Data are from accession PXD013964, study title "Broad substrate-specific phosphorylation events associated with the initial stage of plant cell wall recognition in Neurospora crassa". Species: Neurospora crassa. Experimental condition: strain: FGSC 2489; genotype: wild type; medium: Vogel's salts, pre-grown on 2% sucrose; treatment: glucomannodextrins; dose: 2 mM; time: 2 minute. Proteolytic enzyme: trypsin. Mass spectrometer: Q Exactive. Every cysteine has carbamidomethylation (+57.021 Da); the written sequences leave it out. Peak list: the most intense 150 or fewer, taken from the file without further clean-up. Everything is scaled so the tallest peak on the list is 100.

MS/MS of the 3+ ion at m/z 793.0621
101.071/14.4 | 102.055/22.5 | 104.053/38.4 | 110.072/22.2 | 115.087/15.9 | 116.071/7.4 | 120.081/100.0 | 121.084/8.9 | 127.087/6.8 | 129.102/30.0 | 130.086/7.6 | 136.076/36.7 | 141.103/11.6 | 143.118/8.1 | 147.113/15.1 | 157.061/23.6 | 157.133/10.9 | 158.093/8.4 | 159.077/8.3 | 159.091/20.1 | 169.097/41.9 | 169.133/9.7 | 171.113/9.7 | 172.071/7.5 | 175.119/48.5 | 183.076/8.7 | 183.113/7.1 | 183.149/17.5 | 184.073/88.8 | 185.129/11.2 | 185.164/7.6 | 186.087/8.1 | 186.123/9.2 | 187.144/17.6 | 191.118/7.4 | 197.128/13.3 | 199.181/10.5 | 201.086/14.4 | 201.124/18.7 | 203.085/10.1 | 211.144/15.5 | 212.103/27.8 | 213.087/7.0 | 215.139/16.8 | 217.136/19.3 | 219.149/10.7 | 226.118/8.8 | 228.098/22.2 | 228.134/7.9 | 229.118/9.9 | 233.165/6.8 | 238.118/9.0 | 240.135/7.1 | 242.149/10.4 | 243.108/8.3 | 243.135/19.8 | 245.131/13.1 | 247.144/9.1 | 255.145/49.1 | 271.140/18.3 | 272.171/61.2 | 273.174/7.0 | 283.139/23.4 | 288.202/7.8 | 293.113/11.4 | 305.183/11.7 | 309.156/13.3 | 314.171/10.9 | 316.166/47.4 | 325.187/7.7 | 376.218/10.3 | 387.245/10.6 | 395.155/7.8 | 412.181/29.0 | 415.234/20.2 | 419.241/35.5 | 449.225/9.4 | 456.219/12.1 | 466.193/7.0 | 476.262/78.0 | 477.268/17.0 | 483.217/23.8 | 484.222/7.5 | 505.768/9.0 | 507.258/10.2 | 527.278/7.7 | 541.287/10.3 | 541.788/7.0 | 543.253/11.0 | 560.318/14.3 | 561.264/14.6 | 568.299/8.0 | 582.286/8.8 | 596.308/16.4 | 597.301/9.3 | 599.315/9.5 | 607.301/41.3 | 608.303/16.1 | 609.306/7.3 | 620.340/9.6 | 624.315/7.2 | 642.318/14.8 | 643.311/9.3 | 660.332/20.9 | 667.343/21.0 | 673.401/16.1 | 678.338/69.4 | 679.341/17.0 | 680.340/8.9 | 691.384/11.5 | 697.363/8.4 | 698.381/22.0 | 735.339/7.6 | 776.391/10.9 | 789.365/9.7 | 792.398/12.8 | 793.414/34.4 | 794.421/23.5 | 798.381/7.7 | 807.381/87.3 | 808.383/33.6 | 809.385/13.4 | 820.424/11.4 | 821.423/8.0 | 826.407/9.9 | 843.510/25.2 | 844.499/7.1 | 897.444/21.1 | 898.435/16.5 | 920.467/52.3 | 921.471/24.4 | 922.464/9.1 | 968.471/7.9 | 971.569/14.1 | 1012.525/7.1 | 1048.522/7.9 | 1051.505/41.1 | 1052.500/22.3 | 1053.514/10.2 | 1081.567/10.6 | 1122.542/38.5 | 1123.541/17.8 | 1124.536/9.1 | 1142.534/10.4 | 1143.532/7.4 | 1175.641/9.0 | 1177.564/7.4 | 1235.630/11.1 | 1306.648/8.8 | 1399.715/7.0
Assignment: SSAPAFVPNAEALAMLEAMGFPR
Estimated probability: 0.99
Other candidates: none found
Modified residues: none | Error: +1.6 ppm | Share of listed intensity explained: 59% | Bonds covered: 14 of 22 | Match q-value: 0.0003 | Source protein: Ubiquitin carboxyl-terminal hydrolase (NCU05777, Q7S5R6) | Position in protein: 580-602 | Species: Neurospora crassa | Observed mass: 2376.164 Da
Peak identities: immonium E 102.055, immonium M 104.053, immonium F 120.081, immonium F M+1 121.084, internal-AP-28 141.103, b2-18 157.061, internal-AL-28 157.133, y1-17 158.093, internal-SA 159.077, internal-AP 169.097, internal-VP-28 169.133, y1 175.119, internal-AE-18 183.076, internal-AL 185.129, internal-NA 186.087, internal-VP 197.128, internal-AE 201.086, internal-AM 203.085, internal-PN 212.103, internal-LE-28 215.139, internal-ML-28 217.136, internal-FV-28 219.149, b3-18 228.098, internal-APA 240.135, internal-LE 243.135, internal-ML 245.131, internal-FV 247.144, y2-17 255.145, y2 272.171, y2 M+1 273.174, internal-PNA 283.139, internal-EAL 314.171, internal-PAF 316.166, internal-PNAE 412.181, internal-PAFV 415.234, y3 419.241, y4 476.262, y4 M+1 477.268, internal-PNAEA 483.217, internal-PNAEA M+1 484.222, b6-18 543.253, b6 561.264, y5 607.301, y5 M+1 608.303, y5 M+2 609.306, b7-18 642.318, b7 660.332, y6 678.338, y6 M+1 679.341, y6 M+2 680.340, y7-18 789.365, y7 807.381, y7 M+1 808.383, y7 M+2 809.385, y8 920.467, y8 M+1 921.471, y9 1051.505, y9 M+1 1052.500, y10 1122.542, y10 M+1 1123.541, y10 M+2 1124.536, b12 1142.534, b12 M+1 1143.532, y11 1235.630, y12 1306.648